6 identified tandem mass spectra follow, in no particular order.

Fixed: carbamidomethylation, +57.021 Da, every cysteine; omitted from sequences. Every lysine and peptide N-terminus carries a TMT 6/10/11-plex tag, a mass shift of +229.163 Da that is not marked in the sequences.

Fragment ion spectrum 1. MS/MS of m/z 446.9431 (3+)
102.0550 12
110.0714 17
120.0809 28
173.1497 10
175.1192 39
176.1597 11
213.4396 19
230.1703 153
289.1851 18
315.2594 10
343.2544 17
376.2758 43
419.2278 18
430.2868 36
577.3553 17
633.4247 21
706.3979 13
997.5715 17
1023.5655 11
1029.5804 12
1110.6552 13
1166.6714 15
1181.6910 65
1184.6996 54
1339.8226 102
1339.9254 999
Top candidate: LSFETKR
Confidence: fairly high, 90%
Mods: only the fixed ones
Mass error: +0.1 ppm
Cleavages seen: 5 of 6
Species: Homo sapiens
Matched peaks: 102.06 is E immonium; 120.08 is F immonium; 175.12 is y1; 230.17 is whole tag; 315.26 is a1; 343.25 is b1; 430.29 is b2; 577.36 is b3; 633.42 is y3; 706.40 is b4

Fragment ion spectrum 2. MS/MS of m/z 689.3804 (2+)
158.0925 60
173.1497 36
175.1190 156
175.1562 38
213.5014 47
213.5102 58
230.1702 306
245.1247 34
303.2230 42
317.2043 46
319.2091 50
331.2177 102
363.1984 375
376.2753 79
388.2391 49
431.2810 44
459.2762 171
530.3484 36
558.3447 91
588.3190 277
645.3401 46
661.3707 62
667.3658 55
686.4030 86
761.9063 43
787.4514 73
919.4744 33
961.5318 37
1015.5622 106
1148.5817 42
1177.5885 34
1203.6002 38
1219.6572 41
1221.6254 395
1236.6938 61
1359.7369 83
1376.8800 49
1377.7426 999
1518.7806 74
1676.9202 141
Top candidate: TQVQTIDTSR
Confidence: high, 99%
Mods: only the fixed ones
Mass error: -0.0 ppm
Cleavages seen: 7 of 9
Species: Homo sapiens
Matched peaks: 158.09 is y1-NH3; 175.12 is y1; 230.17 is whole tag; 245.12 is y2-NH3; 303.22 is a1; 331.22 is b1; 363.20 is y3; 431.28 is a2; 459.28 is b2; 530.35 is a3; 558.34 is b3; 686.40 is b4; 787.45 is b5; 1015.56 is b7

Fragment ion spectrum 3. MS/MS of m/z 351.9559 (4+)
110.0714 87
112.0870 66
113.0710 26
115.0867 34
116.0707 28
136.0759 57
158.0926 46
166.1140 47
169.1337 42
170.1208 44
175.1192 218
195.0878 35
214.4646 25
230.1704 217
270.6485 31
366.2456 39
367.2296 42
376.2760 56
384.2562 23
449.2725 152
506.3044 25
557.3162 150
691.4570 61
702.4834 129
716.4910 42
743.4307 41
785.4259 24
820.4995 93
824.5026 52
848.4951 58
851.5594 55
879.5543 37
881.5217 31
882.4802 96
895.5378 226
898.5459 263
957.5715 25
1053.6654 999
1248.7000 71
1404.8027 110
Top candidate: HRPVEPERR
Confidence: high, 99%
Mods: only the fixed ones
Mass error: -0.3 ppm
Cleavages seen: 6 of 8
Species: Homo sapiens
Matched peaks: 110.07 is H immonium; 112.09 is R-NH3 immonium; 158.09 is y1-NH3; 166.11 is y2++; 175.12 is y1; 230.17 is whole tag; 270.65 is y4-NH3++; 367.23 is b1; 506.30 is b2-NH3; 557.32 is y4; 785.43 is y6; 820.50 is a5; 848.50 is b5; 882.48 is y7; 1404.80 is precursor

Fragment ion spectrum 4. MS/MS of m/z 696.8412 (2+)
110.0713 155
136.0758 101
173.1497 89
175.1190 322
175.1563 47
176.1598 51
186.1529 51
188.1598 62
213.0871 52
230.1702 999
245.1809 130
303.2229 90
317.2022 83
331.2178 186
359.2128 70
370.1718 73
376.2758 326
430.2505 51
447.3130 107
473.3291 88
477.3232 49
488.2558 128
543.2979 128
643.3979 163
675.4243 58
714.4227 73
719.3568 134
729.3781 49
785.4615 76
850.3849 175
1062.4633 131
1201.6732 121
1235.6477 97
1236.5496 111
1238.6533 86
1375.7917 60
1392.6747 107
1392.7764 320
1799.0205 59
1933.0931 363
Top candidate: TPDWYNPDR
Confidence: high, 99%
Mods: only the fixed ones
Mass error: +0.4 ppm
Cleavages seen: 4 of 8
Species: Homo sapiens
Matched peaks: 136.08 is Y immonium; 175.12 is y1; 230.17 is whole tag; 303.22 is a1; 331.22 is b1; 370.17 is y3-NH3; 543.30 is b3; 729.38 is b4; 850.38 is y6; 1062.46 is y8; 1392.67 is precursor

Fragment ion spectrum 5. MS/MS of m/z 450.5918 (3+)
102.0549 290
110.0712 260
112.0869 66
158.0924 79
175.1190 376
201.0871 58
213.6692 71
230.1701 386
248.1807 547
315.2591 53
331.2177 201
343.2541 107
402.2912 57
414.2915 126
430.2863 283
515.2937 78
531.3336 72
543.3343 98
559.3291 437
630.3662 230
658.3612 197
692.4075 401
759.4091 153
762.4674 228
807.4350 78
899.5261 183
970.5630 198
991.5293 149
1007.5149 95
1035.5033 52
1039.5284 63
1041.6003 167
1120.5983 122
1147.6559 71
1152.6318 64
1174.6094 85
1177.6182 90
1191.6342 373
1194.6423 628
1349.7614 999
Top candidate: LAEDCKR
Confidence: high, 98%
Mods: only the fixed ones
Mass error: -0.2 ppm
Cleavages seen: 5 of 6
Matched peaks: 102.05 is E immonium; 112.09 is R-NH3 immonium; 158.09 is y1-NH3; 175.12 is y1; 230.17 is whole tag; 315.26 is a1; 343.25 is b1; 414.29 is b2; 543.33 is b3; 630.37 is a4; 658.36 is b4; 692.41 is y3; 807.44 is y4; 1007.51 is y6; 1349.76 is precursor

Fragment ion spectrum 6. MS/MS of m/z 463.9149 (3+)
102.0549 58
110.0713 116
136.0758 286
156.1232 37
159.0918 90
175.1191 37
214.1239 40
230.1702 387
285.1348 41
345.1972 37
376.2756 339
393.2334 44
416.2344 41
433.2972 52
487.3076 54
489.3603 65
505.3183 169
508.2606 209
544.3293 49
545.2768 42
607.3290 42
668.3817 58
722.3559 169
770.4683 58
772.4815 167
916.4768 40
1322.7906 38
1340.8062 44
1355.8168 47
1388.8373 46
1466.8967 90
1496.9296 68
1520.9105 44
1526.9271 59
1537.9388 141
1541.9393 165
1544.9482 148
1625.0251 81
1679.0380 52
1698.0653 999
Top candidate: DEFTYEK
Confidence: fairly high, 95%
Mods: only the fixed ones
Mass error: -0.1 ppm
Cleavages seen: 4 of 6
Species: Homo sapiens
Matched peaks: 102.05 is E immonium; 136.08 is Y immonium; 230.17 is whole tag; 345.20 is b1; 376.28 is y1; 487.31 is y2-H2O; 505.32 is y2; 668.38 is y3; 722.36 is b4

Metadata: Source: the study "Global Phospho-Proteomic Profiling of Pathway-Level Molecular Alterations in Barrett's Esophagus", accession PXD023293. Sample species: Homo sapiens. The proteins underwent trypsin digestion. Instrument = Q Exactive HF-X. Processing: isotope clusters collapsed and converted to charge 1; other peaks left as measured.